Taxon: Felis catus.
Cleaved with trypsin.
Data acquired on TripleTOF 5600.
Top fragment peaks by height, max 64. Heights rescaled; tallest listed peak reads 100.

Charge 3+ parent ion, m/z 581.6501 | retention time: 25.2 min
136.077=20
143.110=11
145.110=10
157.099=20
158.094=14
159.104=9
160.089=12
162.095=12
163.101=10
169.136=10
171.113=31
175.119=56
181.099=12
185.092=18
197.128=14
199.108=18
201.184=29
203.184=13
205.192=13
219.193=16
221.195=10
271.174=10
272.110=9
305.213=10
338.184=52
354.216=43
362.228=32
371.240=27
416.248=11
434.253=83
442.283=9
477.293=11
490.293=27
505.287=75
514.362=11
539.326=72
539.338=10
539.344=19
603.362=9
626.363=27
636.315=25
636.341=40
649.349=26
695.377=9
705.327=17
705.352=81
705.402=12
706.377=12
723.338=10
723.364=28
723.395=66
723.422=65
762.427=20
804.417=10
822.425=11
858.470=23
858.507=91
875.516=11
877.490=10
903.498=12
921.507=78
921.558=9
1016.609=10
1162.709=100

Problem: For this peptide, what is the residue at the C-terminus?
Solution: Arginine, symbol R.

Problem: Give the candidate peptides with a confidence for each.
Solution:
1. [iTRAQ8plex]-EAMSVPTPSPAPVR (99%)

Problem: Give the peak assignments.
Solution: 434.253 b1, 705.352 b4-18, 921.507 y9, 505.287 b2, 539.326 y5, 723.422 y7, 175.119 y1, 354.216 y3-17, 636.341 b3, 171.113 internal PT-28, 723.364 b4, 371.240 y3, 626.363 y6, 157.099 internal PS-28, 199.108 internal PT, 185.092 internal PS, 158.094 y1-17, 197.128 internal VP, 903.498 y9-18, 706.377 y7-17, 705.402 y7-18, 181.099 internal PT-18, 477.293 a2, 822.425 b5, 305.213 intact tag, 804.417 b5-18, 442.283 y4